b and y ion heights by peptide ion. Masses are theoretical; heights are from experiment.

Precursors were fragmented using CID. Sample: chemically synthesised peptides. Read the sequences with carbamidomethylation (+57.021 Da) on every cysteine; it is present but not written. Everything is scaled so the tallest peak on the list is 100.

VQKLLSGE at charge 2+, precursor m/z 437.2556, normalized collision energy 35
[
148.0604, 8 = y1
205.0819, 7 = y2
228.1343, 32 = b2
235.1603, 1 = b4^2+
292.1139, 18 = y3
335.2183, 1 = b6^2+
356.2292, 3 = b3
363.7291, 1 = b7^2+
387.7214, 11 = y7^2+
405.1980, 5 = y4
469.3133, 5 = b4
518.2820, 11 = y5
582.3973, 21 = b5
646.3770, 100 = y6
669.4294, 7 = b6
726.4509, 4 = b7
774.4356, 15 = y7
]

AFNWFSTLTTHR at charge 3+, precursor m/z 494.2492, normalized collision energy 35
[
156.5926, 1 = y2^2+
175.1190, 1 = y1
207.1164, 1 = y3^2+
219.1128, 6 = b2
257.6403, 1 = y4^2+
312.1779, 1 = y2
314.1823, 1 = y5^2+
333.1557, 2 = b3
364.7061, 1 = y6^2+
408.2221, 2 = y7^2+
413.2256, 1 = y3
481.7563, 7 = y8^2+
514.2732, 3 = y4
519.2350, 1 = b4
574.7960, 11 = y9^2+
627.3573, 1 = y5
631.8174, 100 = y10^2+
653.8144, 1 = b11^2+
666.3035, 1 = b5
705.3517, 6 = y11^2+
728.4050, 1 = y6
753.3355, 1 = b6
815.4370, 1 = y7
854.3832, 1 = b7
962.5054, 1 = y8
967.4672, 1 = b8
1169.5626, 1 = b10
]

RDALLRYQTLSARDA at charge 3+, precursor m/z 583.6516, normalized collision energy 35
[
181.0951, 1 = y3^2+
205.0819, 2 = y2
260.1297, 1 = y5^2+
272.1353, 12 = b2
285.1739, 1 = b5^2+
316.6718, 1 = y6^2+
343.1725, 3 = b3
361.1830, 2 = y3
363.2245, 20 = b6^2+
367.1956, 1 = y7^2+
431.2249, 5 = y8^2+
432.2201, 6 = y4
444.7561, 4 = b7^2+
456.2565, 16 = b4
508.7854, 11 = b8^2+
512.7565, 2 = y9^2+
519.2521, 26 = y5
559.3093, 10 = b9^2+
569.3406, 38 = b5
590.8071, 3 = y10^2+
615.8513, 7 = b10^2+
632.3362, 21 = y6
647.3491, 6 = y11^2+
659.3673, 28 = b11^2+
694.8859, 41 = b12^2+
703.8912, 28 = y12^2+
725.4417, 1 = b6
733.3839, 28 = y7
739.4097, 100 = y13^2+
772.9364, 2 = b13^2+
796.9232, 23 = y14^2+
830.4499, 2 = b14^2+
861.4424, 8 = y8
888.5050, 1 = b7
1016.5636, 1 = b8
1024.5059, 14 = y9
1117.6113, 1 = b9
1180.6069, 1 = y10
1293.6909, 1 = y11
1388.7645, 1 = b12
]

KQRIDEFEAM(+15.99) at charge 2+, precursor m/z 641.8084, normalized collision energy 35
[
237.0903, 20 = y2
257.1608, 1 = b2
321.1901, 1 = b5^2+
366.1329, 4 = y3
385.7114, 3 = b6^2+
413.2619, 9 = b3
459.2456, 8 = b7^2+
513.2014, 16 = y4
523.7669, 30 = b8^2+
526.3460, 7 = b4
559.2855, 100 = b9^2+
577.7610, 6 = y9^2+
641.3729, 1 = b5
757.2709, 3 = y6
770.4155, 22 = b6
870.3550, 4 = y7
917.4839, 20 = b7
1026.4561, 6 = y8
1046.5265, 43 = b8
1117.5636, 35 = b9
1154.5146, 8 = y9
]

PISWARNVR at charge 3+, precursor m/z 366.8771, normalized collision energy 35
[
175.1190, 1 = y1
194.6188, 1 = y3^2+
211.1441, 4 = b2
272.6693, 1 = y4^2+
274.1874, 1 = y2
298.1761, 1 = b3
308.1879, 1 = y5^2+
356.2005, 1 = b6^2+
388.2303, 1 = y3
401.2275, 2 = y6^2+
413.2219, 1 = b7^2+
444.7436, 100 = y7^2+
462.7561, 1 = b8^2+
484.2554, 1 = b4
501.2856, 22 = y8^2+
544.3314, 1 = y4
555.2925, 1 = b5
615.3685, 1 = y5
711.3937, 1 = b6
825.4366, 1 = b7
]

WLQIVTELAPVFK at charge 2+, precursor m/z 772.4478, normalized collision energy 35
[
294.1812, 7 = y2
300.1707, 3 = b2
393.2496, 2 = y3
402.2367, 1 = y7^2+
428.2292, 10 = b3
452.7606, 2 = y8^2+
490.3024, 100 = y4
541.3133, 14 = b4
561.3395, 35 = y5
622.8661, 11 = y11^2+
640.3817, 20 = b5
674.4236, 14 = y6
679.4081, 3 = y12^2+
741.4294, 20 = b6
803.4662, 15 = y7
870.4720, 8 = b7
904.5139, 35 = y8
983.5560, 23 = b8
1003.5823, 24 = y9
1054.5931, 81 = b9
1116.6664, 18 = y10
1151.6459, 1 = b10
1244.7249, 13 = y11
1250.7144, 3 = b11
1357.8090, 1 = y12
1397.7827, 13 = b12
]

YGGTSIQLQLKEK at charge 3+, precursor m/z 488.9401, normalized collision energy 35
[
147.1128, 2 = y1
221.0921, 11 = b2
259.1708, 1 = y4^2+
276.1554, 1 = y2
278.1135, 2 = b3
323.2001, 1 = y5^2+
379.7422, 4 = y6^2+
404.2504, 2 = y3
443.7715, 6 = y7^2+
466.1932, 6 = b5
500.3135, 9 = y8^2+
517.3344, 3 = y4
543.8295, 17 = y9^2+
579.2773, 1 = b6
594.3533, 11 = y10^2+
595.3324, 2 = b11^2+
622.8641, 100 = y11^2+
645.3930, 4 = y5
651.3748, 92 = y12^2+
659.8537, 2 = b12^2+
707.3359, 2 = b7
758.4771, 2 = y6
820.4199, 1 = b8
886.5356, 1 = y7
948.4785, 1 = b9
999.6197, 1 = y8
1061.5626, 1 = b10
1086.6517, 1 = y9
1189.6576, 1 = b11
1318.7002, 1 = b12
]

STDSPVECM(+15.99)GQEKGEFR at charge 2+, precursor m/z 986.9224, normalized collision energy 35
[
304.1139, 1 = b3
322.1874, 14 = y2
391.1460, 1 = b4
451.2299, 2 = y3
488.1987, 1 = b5
508.2514, 20 = y4
549.2559, 1 = y9^2+
587.2672, 3 = b6
629.2712, 3 = y10^2+
636.3464, 17 = y5
693.7925, 5 = y11^2+
716.3098, 5 = b7
733.3004, 1 = b13^2+
743.3267, 2 = y12^2+
765.3890, 9 = y6
791.8531, 34 = y13^2+
835.3691, 100 = y14^2+
876.3404, 4 = b8
892.8826, 14 = y15^2+
893.4476, 14 = y7
899.8666, 1 = b16^2+
943.4064, 3 = y16^2+
950.4690, 13 = y8
1023.3758, 1 = b9
1080.3972, 1 = b10
1097.5044, 6 = y9
1208.4558, 2 = b11
1257.5350, 18 = y10
1337.4984, 5 = b12
1386.5776, 11 = y11
1465.5934, 4 = b13
1485.6461, 1 = y12
1522.6149, 1 = b14
1582.6989, 3 = y13
1651.6575, 7 = b15
1669.7308, 1 = y14
1784.7578, 1 = y15
1798.7258, 2 = b16
]

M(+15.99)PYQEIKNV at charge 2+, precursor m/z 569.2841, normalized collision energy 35
[
232.1292, 43 = y2
237.1577, 1 = y4^2+
245.0954, 16 = b2
301.6790, 1 = y5^2+
360.2242, 53 = y3
408.1588, 21 = b3
447.2400, 18 = y7^2+
453.7231, 18 = b7^2+
473.3082, 40 = y4
495.7664, 8 = y8^2+
510.7446, 33 = b8^2+
536.2173, 16 = b4
602.3508, 28 = y5
665.2599, 39 = b5
730.4094, 23 = y6
778.3440, 100 = b6
893.4727, 38 = y7
906.4390, 89 = b7
990.5255, 6 = y8
1020.4819, 2 = b8
]

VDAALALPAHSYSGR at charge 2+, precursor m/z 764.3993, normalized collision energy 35
[
215.1026, 1 = b2
232.1404, 1 = y2
286.1397, 2 = b3
319.1725, 1 = y3
357.1768, 1 = b4
389.1855, 1 = y7^2+
437.7119, 3 = y8^2+
470.2609, 2 = b5
480.2691, 1 = b10^2+
482.2358, 1 = y4
494.2540, 2 = y9^2+
529.7725, 2 = y10^2+
541.2980, 10 = b6
569.2678, 4 = y5
586.3146, 5 = y11^2+
621.8331, 3 = y12^2+
654.3821, 8 = b7
657.3517, 15 = y13^2+
677.3435, 1 = b14^2+
706.3267, 4 = y6
714.8651, 2 = y14^2+
751.4349, 1 = b8
777.3638, 2 = y7
822.4720, 1 = b9
874.4166, 100 = y8
959.5309, 2 = b10
987.5007, 25 = y9
1046.5629, 1 = b11
1058.5377, 21 = y10
1171.6218, 4 = y11
1209.6262, 1 = b12
1242.6589, 1 = y12
1296.6583, 1 = b13
1313.6960, 1 = y13
1353.6797, 1 = b14
1428.7230, 1 = y14
]

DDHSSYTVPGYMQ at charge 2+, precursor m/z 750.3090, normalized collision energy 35
[
231.0612, 1 = b2
278.1169, 4 = y2
353.1274, 2 = b6^2+
368.1201, 1 = b3
441.1802, 5 = y3
453.1854, 1 = b8^2+
455.1521, 1 = b4
498.2017, 3 = y4
530.2225, 3 = b10^2+
542.1841, 4 = b5
595.2545, 100 = y5
611.7542, 9 = b11^2+
635.2820, 19 = y11^2+
677.2744, 53 = b12^2+
692.7955, 41 = y12^2+
694.3229, 11 = y6
705.2474, 13 = b6
795.3705, 3 = y7
806.2952, 6 = b7
905.3635, 75 = b8
958.4339, 4 = y8
1002.4163, 7 = b9
1045.4659, 2 = y9
1059.4377, 1 = b10
1132.4979, 1 = y10
1222.5011, 6 = b11
1269.5569, 1 = y11
1353.5416, 13 = b12
]

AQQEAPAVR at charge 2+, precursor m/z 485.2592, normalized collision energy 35
[
175.1190, 3 = y1
200.1030, 32 = b2
221.6423, 3 = y4^2+
257.1608, 1 = y5^2+
274.1874, 2 = y2
328.1616, 14 = b3
345.2245, 1 = y3
385.7114, 56 = y7^2+
442.2773, 49 = y4
449.7407, 5 = y8^2+
457.2041, 20 = b4
513.3143, 37 = y5
528.2413, 23 = b5
625.2940, 1 = b6
642.3569, 42 = y6
696.3311, 1 = b7
770.4155, 100 = y7
795.3995, 5 = b8
898.4741, 1 = y8
]